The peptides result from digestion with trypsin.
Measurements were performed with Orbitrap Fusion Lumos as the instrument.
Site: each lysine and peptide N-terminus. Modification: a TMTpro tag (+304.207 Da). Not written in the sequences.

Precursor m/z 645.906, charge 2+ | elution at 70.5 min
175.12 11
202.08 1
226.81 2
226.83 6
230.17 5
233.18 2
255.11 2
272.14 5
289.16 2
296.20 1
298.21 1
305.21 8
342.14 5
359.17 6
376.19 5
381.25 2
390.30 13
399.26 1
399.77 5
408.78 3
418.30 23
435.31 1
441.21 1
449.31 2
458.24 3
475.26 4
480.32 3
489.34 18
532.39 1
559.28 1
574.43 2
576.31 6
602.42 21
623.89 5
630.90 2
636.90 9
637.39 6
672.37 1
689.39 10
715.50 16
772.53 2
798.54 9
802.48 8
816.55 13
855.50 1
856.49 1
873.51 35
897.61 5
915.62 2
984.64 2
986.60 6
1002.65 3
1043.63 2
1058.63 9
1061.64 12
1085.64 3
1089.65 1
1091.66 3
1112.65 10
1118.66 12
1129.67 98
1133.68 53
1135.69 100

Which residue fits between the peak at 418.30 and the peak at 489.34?
The step is 71.04; alanine (A) has residue mass 71.04 and matches it.

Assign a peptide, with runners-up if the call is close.
IAILTVSNR
Certainty: very high

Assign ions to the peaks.
175.12 [y1], 272.14 [y2-NH3], 289.16 [y2], 298.21 [AIL internal], 305.21 [whole tag], 359.17 [y3-NH3], 376.19 [y3], 390.30 [a1], 399.26 [AILT internal], 418.30 [b1], 458.24 [y4-NH3], 475.26 [y4], 489.34 [b2], 559.28 [y5-NH3], 574.43 [a3], 576.31 [y5], 602.42 [b3], 636.90 [parent-H2O(2+)], 637.39 [parent-NH3(2+)], 672.37 [y6-NH3], 689.39 [y6], 715.50 [b4], 798.54 [b5-H2O], 802.48 [y7], 816.55 [b5], 855.50 [y8-H2O], 856.49 [y8-NH3], 873.51 [y8], 897.61 [b6-H2O], 915.62 [b6], 984.64 [b7-H2O], 1002.65 [b7]

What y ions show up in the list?
y1, y2, y3, y4, y5, y6, y7 and y8.

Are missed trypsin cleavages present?
There are none.

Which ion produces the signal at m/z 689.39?
m/z 689.39 is assigned as y6, that is, the last 6 residues (LTVSNR), charge 1+.

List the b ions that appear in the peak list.
b1, b2, b3, b4, b5, b6 and b7.